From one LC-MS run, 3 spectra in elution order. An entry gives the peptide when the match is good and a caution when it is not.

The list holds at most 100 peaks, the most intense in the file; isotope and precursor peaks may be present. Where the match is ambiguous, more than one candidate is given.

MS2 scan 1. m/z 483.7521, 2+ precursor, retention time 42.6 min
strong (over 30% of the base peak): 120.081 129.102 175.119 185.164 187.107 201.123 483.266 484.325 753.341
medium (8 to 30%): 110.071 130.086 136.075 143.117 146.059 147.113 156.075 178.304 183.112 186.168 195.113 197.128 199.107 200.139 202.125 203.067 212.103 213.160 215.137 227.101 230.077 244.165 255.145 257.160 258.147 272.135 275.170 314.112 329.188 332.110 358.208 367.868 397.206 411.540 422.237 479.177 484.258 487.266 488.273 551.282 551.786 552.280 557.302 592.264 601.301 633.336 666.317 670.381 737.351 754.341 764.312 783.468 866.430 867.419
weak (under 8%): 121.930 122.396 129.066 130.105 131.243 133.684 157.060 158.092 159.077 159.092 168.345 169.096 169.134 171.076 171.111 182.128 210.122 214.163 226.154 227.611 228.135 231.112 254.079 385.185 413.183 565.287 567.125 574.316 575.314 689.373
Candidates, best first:
1) VLSDEFQK at M+1, high
Modified residues: none
Intensity explained: 34%
Residues the ladder does not order: none
Explained peaks: [(120.081, "Imm-F"), (129.102, "y1-H2O"), (130.086, "y1-NH3"), (130.105, "y1-H2O isotope"), (147.113, "y1"), (185.164, "a2"), (186.168, "a2 isotope"), (213.160, "b2"), (257.160, "y2-H2O"), (258.147, "y2-NH3"), (275.170, "y2"), (332.110, "int(SDE)"), (397.206, "b4-H2O"), (422.237, "y3"), (479.177, "int(SDEF)"), (551.282, "y4"), (552.280, "y4 isotope"), (666.317, "y5"), (753.341, "y6"), (754.341, "y6 isotope"), (866.430, "y7")]

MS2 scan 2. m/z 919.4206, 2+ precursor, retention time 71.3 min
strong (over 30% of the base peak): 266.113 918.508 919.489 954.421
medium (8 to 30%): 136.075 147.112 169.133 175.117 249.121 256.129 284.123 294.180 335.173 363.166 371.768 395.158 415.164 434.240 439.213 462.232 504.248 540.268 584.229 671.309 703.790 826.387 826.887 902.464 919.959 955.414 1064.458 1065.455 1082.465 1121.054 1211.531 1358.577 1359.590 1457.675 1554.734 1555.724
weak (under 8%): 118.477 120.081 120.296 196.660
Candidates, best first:
1) EGPPVFEQPE[Carbamidomethyl]MTYEK, medium
Explained peaks: [(120.081, "Imm-F"), (136.075, "Imm-Y"), (147.112, "y1"), (256.129, "a3"), (266.113, "b3-H2O"), (284.123, "b3"), (294.180, "int(PPV)"), (363.166, "b4-H2O"), (415.164, "int(PE[Carbamidomethyl]M)"), (439.213, "y3"), (462.232, "b5-H2O"), (504.248, "int(VFEQ)"), (540.268, "y4"), (671.309, "y5"), (826.387, "y13²⁺"), (826.887, "y13²⁺ isotope"), (954.421, "y7"), (1064.458, "y8-H2O"), (1065.455, "y8-NH3"), (1082.465, "y8"), (1211.531, "y9"), (1358.577, "y10"), (1359.590, "y10 isotope"), (1457.675, "y11"), (1554.734, "y12")]

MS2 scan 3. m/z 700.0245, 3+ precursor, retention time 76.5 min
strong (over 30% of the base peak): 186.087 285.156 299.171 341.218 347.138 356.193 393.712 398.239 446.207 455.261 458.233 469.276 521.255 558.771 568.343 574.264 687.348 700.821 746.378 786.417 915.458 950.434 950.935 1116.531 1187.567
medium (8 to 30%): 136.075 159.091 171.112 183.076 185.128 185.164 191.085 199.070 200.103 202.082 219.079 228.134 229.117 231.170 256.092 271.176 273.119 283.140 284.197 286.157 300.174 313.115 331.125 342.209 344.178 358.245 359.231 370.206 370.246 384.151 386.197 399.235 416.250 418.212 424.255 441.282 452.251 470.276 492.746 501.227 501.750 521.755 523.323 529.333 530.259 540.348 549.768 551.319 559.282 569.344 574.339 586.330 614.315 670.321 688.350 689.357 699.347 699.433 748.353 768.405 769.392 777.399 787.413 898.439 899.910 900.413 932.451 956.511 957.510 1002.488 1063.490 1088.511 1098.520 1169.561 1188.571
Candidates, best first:
1) VIPAEVLVC[Carbamidomethyl]GGSKQDAYYK at M+1, very low
Explained peaks: [(136.075, "Imm-Y"), (185.164, "a2"), (458.233, "y7²⁺"), (492.746, "y8-H2O²⁺"), (501.750, "y8²⁺"), (521.255, "y9-H2O²⁺"), (521.755, "y9-H2O²⁺ isotope"), (530.259, "y9²⁺"), (549.768, "y10-H2O²⁺"), (558.771, "y10²⁺"), (768.405, "b15-H2O²⁺"), (777.399, "b15²⁺"), (898.439, "y7-NH3"), (915.458, "y7"), (1002.488, "y8"), (1098.520, "y10-H2O"), (1116.531, "y10")]

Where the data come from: The sample material stems from Arabidopsis thaliana. Sample details: genotype: PRR9:PRR9-GFP transgenic; material: seedlings; treatment: blue light 40 µmol m-2 s-1; time: 5 h blue light from ZT0 (ZT5); medium: MS medium with 3% sucrose; extract: GFP-Trap immunoprecipitation of PRR9-GFP, on-bead trypsin digest. Digestion protease: trypsin. Tandem mass spectra were obtained on Orbitrap Fusion Lumos by means of HCD fragmentation.